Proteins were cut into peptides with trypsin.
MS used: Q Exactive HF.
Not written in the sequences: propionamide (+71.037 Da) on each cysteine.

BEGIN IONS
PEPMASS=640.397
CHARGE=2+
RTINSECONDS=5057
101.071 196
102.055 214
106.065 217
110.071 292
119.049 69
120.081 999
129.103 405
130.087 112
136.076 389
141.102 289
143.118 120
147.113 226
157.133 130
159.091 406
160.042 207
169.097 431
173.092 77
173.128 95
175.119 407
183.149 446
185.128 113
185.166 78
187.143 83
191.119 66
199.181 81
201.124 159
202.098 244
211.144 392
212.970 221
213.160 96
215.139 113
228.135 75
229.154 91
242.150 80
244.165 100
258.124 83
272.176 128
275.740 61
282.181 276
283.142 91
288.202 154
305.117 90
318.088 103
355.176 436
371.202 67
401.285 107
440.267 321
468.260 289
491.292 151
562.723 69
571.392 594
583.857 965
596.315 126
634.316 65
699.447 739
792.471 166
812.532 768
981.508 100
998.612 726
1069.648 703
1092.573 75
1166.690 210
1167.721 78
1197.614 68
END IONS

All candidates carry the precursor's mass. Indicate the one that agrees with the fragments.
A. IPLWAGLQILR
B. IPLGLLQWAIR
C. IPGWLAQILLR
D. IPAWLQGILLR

The answer is D, IPAWLQGILLR.

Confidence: 99%
Annotated peaks: [(101.071, "imm Q"), (141.102, "int(PA-CO)"), (159.091, "imm W"), (169.097, "int(PA)"), (175.119, "y1"), (183.149, "a2"), (211.144, "b2"), (242.150, "int(LQ)"), (258.124, "int(AW)"), (282.181, "b3"), (288.202, "y2"), (355.176, "int(PAW)"), (401.285, "y3"), (440.267, "a4"), (468.260, "b4"), (491.292, "y8-NH3^2"), (571.392, "y5"), (583.857, "y10^2"), (596.315, "int(PAWLQ)"), (699.447, "y6"), (812.532, "y7"), (998.612, "y8"), (1069.648, "y9"), (1166.690, "y10")]